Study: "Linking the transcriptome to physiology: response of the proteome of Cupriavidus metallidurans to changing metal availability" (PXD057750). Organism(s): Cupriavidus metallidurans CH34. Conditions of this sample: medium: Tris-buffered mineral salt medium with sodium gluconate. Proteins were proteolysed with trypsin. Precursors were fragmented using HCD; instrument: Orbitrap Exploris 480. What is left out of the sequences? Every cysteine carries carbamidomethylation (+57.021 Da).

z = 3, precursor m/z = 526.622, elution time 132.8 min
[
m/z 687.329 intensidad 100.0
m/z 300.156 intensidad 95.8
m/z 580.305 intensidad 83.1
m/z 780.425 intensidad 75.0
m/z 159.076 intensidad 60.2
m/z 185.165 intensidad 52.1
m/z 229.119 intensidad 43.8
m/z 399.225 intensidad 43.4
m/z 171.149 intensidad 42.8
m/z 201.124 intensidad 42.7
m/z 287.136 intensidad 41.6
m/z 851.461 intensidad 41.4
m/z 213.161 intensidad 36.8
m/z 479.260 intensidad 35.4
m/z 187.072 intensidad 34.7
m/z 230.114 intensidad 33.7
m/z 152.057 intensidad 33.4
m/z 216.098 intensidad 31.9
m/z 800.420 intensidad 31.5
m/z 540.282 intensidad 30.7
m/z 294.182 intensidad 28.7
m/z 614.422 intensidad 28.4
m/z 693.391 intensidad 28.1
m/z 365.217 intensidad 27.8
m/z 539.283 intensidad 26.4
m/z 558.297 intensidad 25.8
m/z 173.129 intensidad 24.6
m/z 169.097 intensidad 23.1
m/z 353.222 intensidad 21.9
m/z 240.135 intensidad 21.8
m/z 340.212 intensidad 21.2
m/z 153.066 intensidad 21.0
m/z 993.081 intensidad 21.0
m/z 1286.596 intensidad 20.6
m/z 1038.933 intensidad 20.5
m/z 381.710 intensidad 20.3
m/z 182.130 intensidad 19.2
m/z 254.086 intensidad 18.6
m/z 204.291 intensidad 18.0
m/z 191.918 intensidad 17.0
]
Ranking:
- ADLVVSAAASLTNAFK 0.99
PTMs: none
Precursor neutral mass: 1576.844 Da
Termini: one end was not made by the enzyme
What each peak is: 159.076 is a2, 173.129 is int(SL-CO), 185.165 is int(LV-CO), 187.072 is b2, 201.124 is int(SL), 213.161 is int(LV), 216.098 is int(TN), 229.119 is int(DL), 230.114 is int(SAA), 240.135 is y4++, 287.136 is int(TNA), 294.182 is y2, 300.156 is b3, 365.217 is y3, 381.710 is y7-H2O++, 399.225 is b4, 479.260 is y4, 580.305 is y5, 693.391 is y6, 780.425 is y7, 851.461 is y8